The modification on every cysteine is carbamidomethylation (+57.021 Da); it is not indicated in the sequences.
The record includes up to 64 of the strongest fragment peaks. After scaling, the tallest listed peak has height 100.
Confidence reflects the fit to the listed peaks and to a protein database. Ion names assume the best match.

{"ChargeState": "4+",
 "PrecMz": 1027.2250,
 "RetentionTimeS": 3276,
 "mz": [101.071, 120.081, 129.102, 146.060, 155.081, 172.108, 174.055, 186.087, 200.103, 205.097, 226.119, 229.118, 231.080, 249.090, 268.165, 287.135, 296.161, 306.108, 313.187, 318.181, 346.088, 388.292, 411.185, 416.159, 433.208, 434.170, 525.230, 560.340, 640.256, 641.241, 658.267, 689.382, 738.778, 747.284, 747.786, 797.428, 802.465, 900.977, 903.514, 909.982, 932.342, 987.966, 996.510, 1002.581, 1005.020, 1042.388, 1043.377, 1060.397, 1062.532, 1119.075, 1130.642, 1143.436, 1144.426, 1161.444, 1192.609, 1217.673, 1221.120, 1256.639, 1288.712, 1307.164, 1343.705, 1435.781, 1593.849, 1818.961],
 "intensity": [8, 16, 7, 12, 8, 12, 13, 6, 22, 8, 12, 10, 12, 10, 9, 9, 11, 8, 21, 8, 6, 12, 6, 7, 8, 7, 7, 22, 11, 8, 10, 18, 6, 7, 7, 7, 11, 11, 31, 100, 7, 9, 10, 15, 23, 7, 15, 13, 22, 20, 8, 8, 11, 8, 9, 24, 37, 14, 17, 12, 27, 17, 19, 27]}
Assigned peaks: 101.071 (a1), 120.081 (Imm-F), 129.102 (y1-H2O), 172.108 (a2), 186.087 (internal-GQ), 200.103 (b2), 205.097 (internal-GF), 226.119 (internal-PQ), 229.118 (internal-ID), 231.080 (internal-M(+15.99)T-H2O), 249.090 (internal-M(+15.99)T), 287.135 (internal-QTG), 296.161 (b3-NH3), 306.108 (internal-DW(+3.99)), 313.187 (b3), 318.181 (internal-GFL), 346.088 (internal-DDD), 388.292 (y3), 411.185 (b4-NH3), 433.208 (internal-GFLD), 434.170 (internal-TGQM(+15.99)), 525.230 (b5-H2O), 560.340 (y5), 640.256 (b6-H2O), 641.241 (b6-NH3), 658.267 (b6), 689.382 (y6), 797.428 (y15++), 802.465 (y7), 900.977 (y17-H2O++), 903.514 (y8), 909.982 (y17++), 932.342 (b8), 996.510 (y18-NH3++), 1002.581 (y9), 1005.020 (y18++), 1042.388 (b9-H2O), 1043.377 (b9-NH3), 1060.397 (b9), 1062.532 (y19++), 1119.075 (y20++), 1130.642 (y10), 1143.436 (b10-H2O), 1144.426 (b10-NH3), 1161.444 (b10), 1192.609 (y21++), 1217.673 (y11), 1221.120 (y22++), 1256.639 (y23++), 1288.712 (y12), 1307.164 (y24++), 1435.781 (y13), 1593.849 (y15), 1818.961 (y17)
Putative peptide: QAIDDDCNQTGQM(+15.99)TAGFLDW(+3.99)PQGTFASQVTLEGDKLK
Confidence in the match: 90%
Other possibilities: nothing close
Modifications: oxidation on M13 and oxidation to kynurenine on W20 | Molecular formula: C174H269N47O64S2 | Monoisotopic mass: 4104.8681 Da | Error: +0.7 ppm | Explained intensity: 88% | Protein match: Electron transfer flavoprotein subunit beta (ETFB, P38117) | Position in protein: 125-161 | Taxon: Homo sapiens

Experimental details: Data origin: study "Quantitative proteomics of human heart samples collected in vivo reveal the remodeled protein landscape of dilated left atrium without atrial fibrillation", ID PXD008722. organism=Homo sapiens. Conditions of this sample: material: right atrium biopsy; clinical group: mitral valve regurgitation; fraction: 1. The peptides come from proteins digested with trypsin. The mass spectrometer used was Q Exactive, with HCD as the fragmentation method.